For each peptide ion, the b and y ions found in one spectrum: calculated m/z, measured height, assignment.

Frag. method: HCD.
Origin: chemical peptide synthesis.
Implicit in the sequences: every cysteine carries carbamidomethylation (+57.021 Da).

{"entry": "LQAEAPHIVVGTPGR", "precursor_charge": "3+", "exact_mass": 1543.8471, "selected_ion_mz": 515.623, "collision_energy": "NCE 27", "mzs": [242.15,313.19,329.19,343.20,374.19,430.24,430.73,468.27,487.26,516.80,552.32,586.33,616.84,652.36,685.40,716.39,798.48,1032.59], "intensities": [20,3,5,5,4,3,4,8,12,24,12,13,9,100,24,12,5,5], "ann": ["b2+","b3+","y3+","y7++","b7++","y4+","b8++","y9++","y5+","y10++","y11++","y6+","y12++","y13++","y7+","y14++","y8+","y10+"]}

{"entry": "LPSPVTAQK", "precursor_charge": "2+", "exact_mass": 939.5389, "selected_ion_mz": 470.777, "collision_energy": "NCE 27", "mzs": [147.11,211.14,273.67,275.17,298.18,322.19,346.21,365.71,414.23,447.26,494.30,546.32,595.34,643.38,666.38,730.41,794.44,827.46], "intensities": [3,13,1,1,9,13,2,9,100,5,1,4,1,40,1,39,1,18], "ann": ["y1+","b2+","y5++","y2+","b3+","y6++","y3+","y7++","y8++","y4+","b5+","y5+","b6+","y6+","b7+","y7+","b8+","y8+"]}

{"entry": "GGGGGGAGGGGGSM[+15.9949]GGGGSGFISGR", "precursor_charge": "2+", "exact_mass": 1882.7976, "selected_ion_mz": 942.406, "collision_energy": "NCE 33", "mzs": [115.05,172.07,175.12,229.09,232.14,286.11,319.17,343.14,414.17,432.26,471.19,528.22,549.75,579.32,585.24,636.35,642.26,650.29,678.80,699.28,707.31,723.38,735.82,771.34,780.40,786.31,799.85,828.36,837.42,856.87,885.38,894.44,951.46,1098.50,1185.53,1242.55,1299.57,1356.60,1413.62,1470.64,1541.68], "intensities": [2,5,16,11,34,10,100,10,10,39,5,4,2,14,4,29,3,1,2,1,4,17,6,3,17,3,2,3,27,2,2,27,69,13,9,11,11,11,11,19,3], "ann": ["b2+","b3+","y1+","b4+","y2+","b5+","y3+","b6+","b7+","y4+","b8+","b9+","y12++","y5+","b10+","y6+","b11+","y15++","y16++","b12+","y17++","y7+","y18++","y19++","y8+","b13+","y20++","y21++","y9+","y22++","y23++","y10+","y11+","y12+","y13+","y14+","y15+","y16+","y17+","y18+","y19+"]}